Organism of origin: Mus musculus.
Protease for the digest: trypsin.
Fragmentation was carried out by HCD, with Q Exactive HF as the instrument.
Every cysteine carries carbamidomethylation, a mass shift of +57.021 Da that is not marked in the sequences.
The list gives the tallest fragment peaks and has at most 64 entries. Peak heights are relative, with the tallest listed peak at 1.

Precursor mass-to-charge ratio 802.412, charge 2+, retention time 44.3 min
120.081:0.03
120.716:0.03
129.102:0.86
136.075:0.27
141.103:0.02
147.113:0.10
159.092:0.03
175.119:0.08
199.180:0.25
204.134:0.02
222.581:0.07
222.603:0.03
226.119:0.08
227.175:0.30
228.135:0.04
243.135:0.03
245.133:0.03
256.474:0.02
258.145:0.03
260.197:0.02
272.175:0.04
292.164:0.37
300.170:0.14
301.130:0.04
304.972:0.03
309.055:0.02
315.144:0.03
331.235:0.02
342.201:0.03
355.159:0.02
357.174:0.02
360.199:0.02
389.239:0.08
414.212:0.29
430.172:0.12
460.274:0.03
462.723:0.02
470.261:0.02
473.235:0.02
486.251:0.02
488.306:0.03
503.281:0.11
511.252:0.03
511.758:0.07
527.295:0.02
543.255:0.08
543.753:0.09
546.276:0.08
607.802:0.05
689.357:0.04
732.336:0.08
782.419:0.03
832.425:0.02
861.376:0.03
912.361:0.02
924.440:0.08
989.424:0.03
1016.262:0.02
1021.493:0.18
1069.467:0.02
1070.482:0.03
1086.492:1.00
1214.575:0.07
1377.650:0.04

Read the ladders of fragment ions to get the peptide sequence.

At charge 2+, a precursor m/z of 802.412 gives a neutral mass of 1602.809 Da.

Series: y; read from: C-terminus; start: water plus a proton (19.018):
y1 175.119: +156.101 = R
y3 360.199: +185.080 = a gap consistent with A + N, or G + Q
y4 546.276: +186.077 = W
y 732.336: +186.060 = a gap consistent with W, or A + D, or E + G
y 861.376: +129.040 = E
y 989.424: +128.048 = Q
y 1086.492: +97.068 = P
y 1214.575: +128.083 = K
y 1377.650: +163.075 = Y
From the last y ion to the intact peptide (MH+): 226.17 = possibly L/I + L/I

That gives [226.17]YKPQE[186.060]W[185.080]R; these steps do not settle the rest.

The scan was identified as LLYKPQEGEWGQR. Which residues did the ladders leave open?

LL accounts for the 226.17 gap (calc. 226.168).
GE accounts for the 186.060 gap (calc. 186.064).
GQ accounts for the 185.080 gap (calc. 185.080).
Total: 1602.815 Da calculated, 1602.809 Da from the precursor.

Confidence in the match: 99%
Identified fragments: [(1086.492, "y9"), (292.164, "YK internal"), (227.175, "b2"), (136.075, "Y immonium"), (199.180, "a2"), (430.172, "GEWG internal"), (543.753, "y9^2"), (175.119, "y1"), (732.336, "y6"), (226.119, "PQ internal"), (546.276, "y4"), (1214.575, "y10"), (607.802, "y10^2"), (1377.650, "y11"), (861.376, "y7"), (159.092, "W immonium"), (989.424, "y8"), (1069.467, "y9-17"), (355.159, "PQE internal"), (360.199, "y3")]